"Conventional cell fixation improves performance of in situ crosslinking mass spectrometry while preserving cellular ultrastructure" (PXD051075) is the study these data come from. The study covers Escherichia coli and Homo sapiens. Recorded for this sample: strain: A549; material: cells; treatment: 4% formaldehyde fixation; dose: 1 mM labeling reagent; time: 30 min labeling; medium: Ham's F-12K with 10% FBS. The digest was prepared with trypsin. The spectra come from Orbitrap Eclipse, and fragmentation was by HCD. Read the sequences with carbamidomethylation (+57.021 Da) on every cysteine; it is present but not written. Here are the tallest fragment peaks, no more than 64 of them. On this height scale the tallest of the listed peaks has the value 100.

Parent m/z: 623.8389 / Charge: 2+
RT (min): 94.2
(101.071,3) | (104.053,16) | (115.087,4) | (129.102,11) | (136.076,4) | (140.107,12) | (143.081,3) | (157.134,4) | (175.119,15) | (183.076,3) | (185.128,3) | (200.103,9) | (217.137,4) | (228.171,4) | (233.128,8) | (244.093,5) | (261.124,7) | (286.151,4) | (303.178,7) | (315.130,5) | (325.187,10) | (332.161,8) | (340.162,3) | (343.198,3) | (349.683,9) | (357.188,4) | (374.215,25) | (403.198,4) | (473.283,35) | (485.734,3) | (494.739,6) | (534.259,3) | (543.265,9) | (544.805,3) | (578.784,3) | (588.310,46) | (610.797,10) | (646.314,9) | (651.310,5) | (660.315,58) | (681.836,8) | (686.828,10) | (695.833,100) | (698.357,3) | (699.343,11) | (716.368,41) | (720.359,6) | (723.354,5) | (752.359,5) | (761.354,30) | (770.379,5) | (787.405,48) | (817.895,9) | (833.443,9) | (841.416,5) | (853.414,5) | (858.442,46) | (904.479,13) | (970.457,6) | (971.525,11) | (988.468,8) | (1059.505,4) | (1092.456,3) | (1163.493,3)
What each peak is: Imm-M (104.053), y8 (904.479), y1-H2O (129.102), b3-H2O (325.187), y7 (833.443), y6 (720.359), y2-H2O (228.171), b3 (343.198), y9^2 (544.805)
Best match: GTK[Propionyl]ALMDEVVK (40%)